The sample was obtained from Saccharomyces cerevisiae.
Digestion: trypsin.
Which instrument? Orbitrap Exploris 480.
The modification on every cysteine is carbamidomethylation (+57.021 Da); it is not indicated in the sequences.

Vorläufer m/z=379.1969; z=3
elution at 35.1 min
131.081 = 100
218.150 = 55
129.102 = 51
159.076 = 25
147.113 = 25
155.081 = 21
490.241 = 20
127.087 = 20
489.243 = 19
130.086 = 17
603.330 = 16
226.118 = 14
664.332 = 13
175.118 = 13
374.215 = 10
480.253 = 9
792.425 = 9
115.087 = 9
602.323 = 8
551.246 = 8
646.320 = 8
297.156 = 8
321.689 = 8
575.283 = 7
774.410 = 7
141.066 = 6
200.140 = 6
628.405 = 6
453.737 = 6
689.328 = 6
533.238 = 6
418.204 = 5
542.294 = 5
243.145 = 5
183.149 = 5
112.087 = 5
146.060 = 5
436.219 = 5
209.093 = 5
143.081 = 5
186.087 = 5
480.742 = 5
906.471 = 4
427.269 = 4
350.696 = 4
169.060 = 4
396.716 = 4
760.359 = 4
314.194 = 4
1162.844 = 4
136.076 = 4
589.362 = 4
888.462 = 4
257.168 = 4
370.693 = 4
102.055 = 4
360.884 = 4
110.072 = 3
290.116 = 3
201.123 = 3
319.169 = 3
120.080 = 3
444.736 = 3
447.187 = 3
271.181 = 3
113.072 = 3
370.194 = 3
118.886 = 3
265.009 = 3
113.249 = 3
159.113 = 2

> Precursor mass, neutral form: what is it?
A neutral mass of 1134.569 Da follows from (m/z − 1.00728) × 3.

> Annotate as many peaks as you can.
y(1) +K at 147.113; y(2) +A at 218.150; y(3) +W[Dioxidation] at 436.219; y(4) +D at 551.246; y(5) +L at 664.332; y(6) +K at 792.425; y(6)^2 at 396.716; y(7) +N at 906.471; y(7)^2 at 453.737; b(2) +SA at 159.076; y(1)-18 at 129.102; y(1)-17 at 130.086; y(2)-18 at 200.140; y(2)-17 at 201.123; y(4)-18 at 533.238; y(5)-18 at 646.320; y(6)-18 at 774.410; y(7)-18 at 888.462; y(7)-18^2 at 444.736; y(8)-18^2 at 480.253; y(8)-17^2 at 480.742; b(2)-18 at 141.066; a(2) at 131.081; internal AA-28 at 115.087; internal AA at 143.081; internal AN at 186.087; internal NK at 243.145; internal W[Dioxidation]A at 290.116; internal ANKL at 427.269; internal LDW[Dioxidation] at 447.187; internal KLDW[Dioxidation] at 575.283

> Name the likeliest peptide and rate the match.
SAANKLDW[Dioxidation]AK
How sure: 0.90
Alternatives: -

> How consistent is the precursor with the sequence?
Compared with the calculated m/z (379.1963), the error amounts to +1.7 ppm.

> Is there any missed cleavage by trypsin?
1; cleavage was missed after K5.

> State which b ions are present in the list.
b2.